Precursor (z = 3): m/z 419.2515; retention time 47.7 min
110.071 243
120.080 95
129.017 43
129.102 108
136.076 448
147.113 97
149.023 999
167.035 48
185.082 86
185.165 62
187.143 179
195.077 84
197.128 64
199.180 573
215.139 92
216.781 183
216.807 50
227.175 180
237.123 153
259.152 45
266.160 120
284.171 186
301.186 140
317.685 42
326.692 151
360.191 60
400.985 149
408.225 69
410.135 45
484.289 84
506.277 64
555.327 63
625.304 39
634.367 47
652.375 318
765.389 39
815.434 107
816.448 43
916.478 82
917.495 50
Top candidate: LIITYPATVHK
Match probability: 0.99
Also possible: n/a
Modifications: none; Theoretical neutral mass: 1254.7336 Da; Error: -0.7 ppm; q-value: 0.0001; Precursor neutral mass: 1254.733 Da; Residues whose order the peaks leave open: T8-V9
Peak annotations: {"H immonium": 110.071, "y1-H2O": 129.102, "Y immonium": 136.076, "y1": 147.113, "internal IT-CO": 187.143, "internal IT-H2O": 197.128, "a2": 199.180, "internal IT": 215.139, "b2": 227.175, "y2-H2O": 266.160, "y2": 284.171, "y6-H2O 2+": 317.685, "y6 2+": 326.692, "y7 2+": 408.225, "y4": 484.289, "y9-H2O 2+": 506.277, "y5": 555.327, "y6-H2O": 634.367, "y6": 652.375, "y7": 815.434, "y8": 916.478}

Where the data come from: The sample is from Mus musculus. Sample details: strain: NRAS-mutated mouse melanoma cells; material: cultured melanoma cells; medium: HAM F-12 with 10% fetal bovine serum; extract: anti-ARAF immunoprecipitation, on-bead tryptic digest. Digest: trypsin. Instrument: Q Exactive HF-X, HCD.